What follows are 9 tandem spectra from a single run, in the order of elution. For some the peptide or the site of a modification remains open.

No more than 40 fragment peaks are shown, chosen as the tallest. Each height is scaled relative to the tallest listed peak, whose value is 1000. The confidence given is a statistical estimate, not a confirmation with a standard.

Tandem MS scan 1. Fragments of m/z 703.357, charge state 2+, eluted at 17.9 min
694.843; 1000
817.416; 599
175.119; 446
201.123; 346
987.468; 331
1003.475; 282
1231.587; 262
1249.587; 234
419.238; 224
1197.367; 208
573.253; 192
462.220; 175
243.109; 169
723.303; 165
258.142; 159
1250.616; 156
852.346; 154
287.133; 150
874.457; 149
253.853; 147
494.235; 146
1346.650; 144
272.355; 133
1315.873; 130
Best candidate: RYVPTQEEVER, probability 0.80; or none of these, probability 0.20
Interpreted peaks: y1 at 175.119, y2-NH3 at 287.133, b3 at 419.238, y8^2+ at 494.235, precursor-NH3^2+ at 694.843, b7 at 874.457, y8 at 987.468, b8 at 1003.475, b10 at 1231.587, y10 at 1249.587

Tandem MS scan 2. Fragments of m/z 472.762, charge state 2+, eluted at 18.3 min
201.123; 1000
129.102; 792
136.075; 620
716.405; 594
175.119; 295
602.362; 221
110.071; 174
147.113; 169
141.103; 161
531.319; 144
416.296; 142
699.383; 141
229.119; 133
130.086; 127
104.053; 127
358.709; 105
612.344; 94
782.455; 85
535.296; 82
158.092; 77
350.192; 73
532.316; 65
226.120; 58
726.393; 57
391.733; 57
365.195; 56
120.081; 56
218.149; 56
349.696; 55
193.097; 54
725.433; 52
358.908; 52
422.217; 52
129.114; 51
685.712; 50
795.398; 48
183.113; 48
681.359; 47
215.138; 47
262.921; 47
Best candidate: DINADLKR, probability 0.90
Interpreted peaks: imm(R) at 129.114, y1-NH3 at 158.092, y1 at 175.119, a2 at 201.123, b2 at 229.119, y6-NH3^2+ at 350.192, y6^2+ at 358.709, y3 at 416.296, y5 at 602.362, y6-NH3 at 699.383, y6 at 716.405

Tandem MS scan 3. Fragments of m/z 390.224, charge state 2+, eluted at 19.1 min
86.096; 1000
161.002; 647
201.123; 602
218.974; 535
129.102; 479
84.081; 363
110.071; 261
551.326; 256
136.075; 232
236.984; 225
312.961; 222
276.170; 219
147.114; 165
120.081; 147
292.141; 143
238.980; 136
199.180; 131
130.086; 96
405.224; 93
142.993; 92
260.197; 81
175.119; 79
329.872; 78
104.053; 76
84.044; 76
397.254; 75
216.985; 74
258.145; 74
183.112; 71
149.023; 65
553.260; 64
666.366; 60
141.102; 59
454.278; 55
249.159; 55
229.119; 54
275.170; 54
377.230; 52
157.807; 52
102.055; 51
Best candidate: DLPGHLK, probability 0.85; or none of these, probability 0.15
Interpreted peaks: imm(K-NH3) at 84.081, imm(L/I) at 86.096, imm(H) at 110.071, y1-H2O at 129.102, y1-NH3 at 130.086, y1 at 147.114, a2 at 201.123, b2 at 229.119, y2 at 260.197, y5^2+ at 276.170, int PGH at 292.141, y3 at 397.254, int LPGH at 405.224, y4 at 454.278, y5 at 551.326

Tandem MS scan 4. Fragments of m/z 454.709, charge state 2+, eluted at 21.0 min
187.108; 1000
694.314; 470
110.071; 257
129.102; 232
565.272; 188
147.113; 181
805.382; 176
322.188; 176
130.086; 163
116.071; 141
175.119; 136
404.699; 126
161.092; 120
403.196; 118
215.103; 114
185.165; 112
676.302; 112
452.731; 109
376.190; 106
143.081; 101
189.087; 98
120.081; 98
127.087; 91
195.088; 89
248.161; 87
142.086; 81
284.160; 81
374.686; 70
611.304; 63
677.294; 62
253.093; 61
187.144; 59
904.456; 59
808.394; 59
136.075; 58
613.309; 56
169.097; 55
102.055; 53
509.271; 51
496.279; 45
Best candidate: DVENEFR, probability 0.75; or none of these, probability 0.25
Interpreted peaks: imm(E) at 102.055, imm(F) at 120.081, y1 at 175.119, a2 at 187.108, b2 at 215.103, y2 at 322.188, y4 at 565.272, y5-H2O at 676.302, y5-NH3 at 677.294, y5 at 694.314

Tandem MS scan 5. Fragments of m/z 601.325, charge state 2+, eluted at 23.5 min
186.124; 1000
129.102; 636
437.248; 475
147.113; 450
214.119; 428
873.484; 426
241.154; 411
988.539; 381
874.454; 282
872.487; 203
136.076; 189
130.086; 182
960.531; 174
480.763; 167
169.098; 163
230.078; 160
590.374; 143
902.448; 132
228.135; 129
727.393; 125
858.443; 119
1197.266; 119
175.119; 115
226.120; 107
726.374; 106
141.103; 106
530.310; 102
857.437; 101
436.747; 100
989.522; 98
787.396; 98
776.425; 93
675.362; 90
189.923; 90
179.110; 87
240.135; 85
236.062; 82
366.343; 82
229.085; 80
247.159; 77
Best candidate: not identified

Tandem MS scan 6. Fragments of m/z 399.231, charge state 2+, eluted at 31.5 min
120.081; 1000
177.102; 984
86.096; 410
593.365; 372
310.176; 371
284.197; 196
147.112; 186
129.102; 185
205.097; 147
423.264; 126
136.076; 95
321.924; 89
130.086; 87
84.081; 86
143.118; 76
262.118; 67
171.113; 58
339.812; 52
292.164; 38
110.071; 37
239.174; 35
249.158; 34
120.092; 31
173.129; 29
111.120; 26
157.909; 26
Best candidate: GFGLIYK, probability 0.80; or none of these, probability 0.20
Interpreted peaks: imm(K-NH3) at 84.081, imm(L/I) at 86.096, imm(F) at 120.081, y1-H2O at 129.102, y1-NH3 at 130.086, imm(Y) at 136.076, int GL-CO at 143.118, y1 at 147.112, int GL at 171.113, a2 at 177.102, b2 at 205.097, b3 at 262.118, int GLI at 284.197, y2-H2O at 292.164, y2 at 310.176, y3 at 423.264, y5 at 593.365

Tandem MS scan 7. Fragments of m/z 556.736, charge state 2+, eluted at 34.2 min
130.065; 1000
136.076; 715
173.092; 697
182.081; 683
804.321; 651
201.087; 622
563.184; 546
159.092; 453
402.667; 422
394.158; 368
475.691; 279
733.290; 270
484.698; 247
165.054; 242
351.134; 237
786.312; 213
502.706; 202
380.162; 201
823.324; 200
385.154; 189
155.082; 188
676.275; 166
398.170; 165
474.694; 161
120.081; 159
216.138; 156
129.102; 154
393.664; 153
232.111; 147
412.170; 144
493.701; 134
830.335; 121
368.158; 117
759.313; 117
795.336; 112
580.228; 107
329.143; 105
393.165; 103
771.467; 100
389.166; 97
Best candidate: not identified

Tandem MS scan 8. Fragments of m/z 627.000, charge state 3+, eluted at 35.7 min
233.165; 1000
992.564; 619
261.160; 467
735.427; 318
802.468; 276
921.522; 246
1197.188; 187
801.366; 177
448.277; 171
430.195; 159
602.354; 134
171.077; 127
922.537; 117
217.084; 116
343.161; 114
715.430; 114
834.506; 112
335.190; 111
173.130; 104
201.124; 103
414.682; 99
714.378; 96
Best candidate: TDLNKNDLYSINDIIK, probability 0.90
Interpreted peaks: b2 at 217.084, y5 at 602.354, y6 at 715.430, b7 at 801.366, y7 at 802.468
Probable co-eluting peptide: FLASVSTVLTSK [z=2] - b2 at 261.160, y4 at 448.277, y7 at 735.427, y9 at 921.522, y10 at 992.564

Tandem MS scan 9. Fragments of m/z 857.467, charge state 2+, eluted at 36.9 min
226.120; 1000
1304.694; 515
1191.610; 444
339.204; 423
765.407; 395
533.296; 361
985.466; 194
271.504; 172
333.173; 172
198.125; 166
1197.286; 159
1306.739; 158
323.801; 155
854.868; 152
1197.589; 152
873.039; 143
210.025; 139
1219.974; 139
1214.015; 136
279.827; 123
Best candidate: IAPQLSTEELVSLGEK, probability 0.90
Interpreted peaks: y3 at 333.173, int PQL at 339.204, y5 at 533.296, y14^2+ at 765.407, y11 at 1191.610, y12 at 1304.694

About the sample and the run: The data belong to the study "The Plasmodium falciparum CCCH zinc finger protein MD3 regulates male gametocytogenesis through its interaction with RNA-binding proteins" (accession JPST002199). Experimental condition: organism: Plasmodium falciparum. Digestion: trypsin. For these spectra the fragmentation method was HCD.